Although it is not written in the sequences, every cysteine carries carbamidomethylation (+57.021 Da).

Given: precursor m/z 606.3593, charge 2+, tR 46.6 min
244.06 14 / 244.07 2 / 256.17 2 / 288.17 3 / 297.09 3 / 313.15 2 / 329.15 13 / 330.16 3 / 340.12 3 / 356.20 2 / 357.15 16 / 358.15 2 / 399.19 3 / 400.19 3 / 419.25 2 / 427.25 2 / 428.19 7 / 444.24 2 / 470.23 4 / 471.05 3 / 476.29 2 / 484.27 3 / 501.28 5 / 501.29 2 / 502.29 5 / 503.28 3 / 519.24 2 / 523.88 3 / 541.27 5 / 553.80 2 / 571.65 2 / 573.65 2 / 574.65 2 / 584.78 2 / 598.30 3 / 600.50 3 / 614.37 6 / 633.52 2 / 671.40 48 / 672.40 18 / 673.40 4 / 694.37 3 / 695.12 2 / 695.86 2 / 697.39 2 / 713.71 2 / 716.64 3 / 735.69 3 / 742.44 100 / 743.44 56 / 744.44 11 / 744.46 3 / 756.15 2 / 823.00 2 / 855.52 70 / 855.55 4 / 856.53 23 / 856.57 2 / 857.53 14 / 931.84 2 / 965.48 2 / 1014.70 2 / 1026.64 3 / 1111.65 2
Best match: DAGLIAGLNVIR
Conf.: near certain
Lower-ranked matches: none
Modified residues: none
Elemental formula: C53H94N16O16
Calculated mass: 1210.7034 Da
Precursor mass error: +0.6 ppm
Explained intensity: 68%
From protein: Heat shock 70 kDa protein (HSPA-5, A0AA51YE97)
Protein positions: 186-197
Annotation:
244.06 14 "b3+" / 244.07 2 "?" / 256.17 2 "?" / 288.17 3 "y2+" / 297.09 3 "?" / 313.15 2 "?" / 329.15 13 "a4+" / 330.16 3 "?" / 340.12 3 "?" / 356.20 2 "?" / 357.15 16 "b4+" / 358.15 2 "b4+ 13C" / 399.19 3 "?" / 400.19 3 "?" / 419.25 2 "?" / 427.25 2 "?" / 428.19 7 "?" / 444.24 2 "?" / 470.23 4 "b5+" / 471.05 3 "?" / 476.29 2 "?" / 484.27 3 "y4-NH3+" / 501.28 5 "y4+" / 501.29 2 "?" / 502.29 5 "?" / 503.28 3 "?" / 519.24 2 "?" / 523.88 3 "?" / 541.27 5 "b6+" / 553.80 2 "?" / 571.65 2 "?" / 573.65 2 "?" / 574.65 2 "?" / 584.78 2 "?" / 598.30 3 "b7+" / 600.50 3 "?" / 614.37 6 "y5+" / 633.52 2 "?" / 671.40 48 "y6+" / 672.40 18 "y6+ 13C" / 673.40 4 "?" / 694.37 3 "?" / 695.12 2 "?" / 695.86 2 "?" / 697.39 2 "?" / 713.71 2 "?" / 716.64 3 "?" / 735.69 3 "?" / 742.44 100 "y7+" / 743.44 56 "y7+ 13C" / 744.44 11 "?" / 744.46 3 "?" / 756.15 2 "?" / 823.00 2 "?" / 855.52 70 "y8+" / 855.55 4 "?" / 856.53 23 "?" / 856.57 2 "?" / 857.53 14 "?" / 931.84 2 "?" / 965.48 2 "?" / 1014.70 2 "?" / 1026.64 3 "?" / 1111.65 2 "?"

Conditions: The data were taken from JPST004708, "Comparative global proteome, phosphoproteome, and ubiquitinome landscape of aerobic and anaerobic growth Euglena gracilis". The origin of the sample is Euglena gracilis. Recorded for this sample: strain: NIES-48; material: cells; treatment: anaerobic (sealed, dark, no shaking, 2 days); medium: nitrogen-free modified Cramer-Myers medium pH 3.5; extract: K-epsilon-GG ubiquitin remnant peptide enrichment; method: timsTOF HT, 60 min gradient, DDA. The proteins had been digested by trypsin. Fragment masses are of low resolution, good to about 0.5 m/z.